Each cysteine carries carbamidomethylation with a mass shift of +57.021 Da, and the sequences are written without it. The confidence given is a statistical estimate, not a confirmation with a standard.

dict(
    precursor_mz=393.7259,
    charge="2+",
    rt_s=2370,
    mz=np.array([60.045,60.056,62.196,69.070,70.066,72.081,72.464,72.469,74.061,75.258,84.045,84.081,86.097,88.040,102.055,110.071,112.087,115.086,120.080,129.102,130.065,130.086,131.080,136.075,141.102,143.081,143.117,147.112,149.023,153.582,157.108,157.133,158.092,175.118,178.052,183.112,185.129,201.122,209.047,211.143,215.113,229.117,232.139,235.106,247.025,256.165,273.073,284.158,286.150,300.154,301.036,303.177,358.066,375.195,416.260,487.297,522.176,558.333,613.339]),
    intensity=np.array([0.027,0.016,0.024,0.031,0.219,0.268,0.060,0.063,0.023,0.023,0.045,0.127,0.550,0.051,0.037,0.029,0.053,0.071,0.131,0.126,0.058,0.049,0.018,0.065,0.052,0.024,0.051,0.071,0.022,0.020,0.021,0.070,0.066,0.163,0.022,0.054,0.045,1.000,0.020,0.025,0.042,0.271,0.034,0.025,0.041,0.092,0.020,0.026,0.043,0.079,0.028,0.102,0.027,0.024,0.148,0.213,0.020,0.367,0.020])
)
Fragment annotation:
mz,ion
86.10,immonium L/I
88.04,a1
112.09,immonium R-NH3
115.09,internal AA-CO
143.08,internal AA
157.11,y1-H2O
157.13,internal LA-CO
158.09,y1-NH3
175.12,y1
185.13,internal LA
201.12,a2
215.11,y2-NH3
229.12,b2
232.14,y2
256.17,internal LAA
286.15,y3-NH3
300.15,b3
303.18,y3
416.26,y4
487.30,y5
558.33,y6
Candidate sequences:
  DLAALAGR, firm
Molecular formula: C33H59N11O11
Monoisotopic mass: 785.4396 Da
Matched intensity: 64%
Bonds covered: 6 of 7
Species: Nitrospira moscoviensis
Stretches of unproven order: D1-L2

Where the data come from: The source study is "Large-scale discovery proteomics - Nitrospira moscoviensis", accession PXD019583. The sample was obtained from Nitrospira moscoviensis. The peptides come from proteins digested with trypsin. Acquisition instrument: Q Exactive.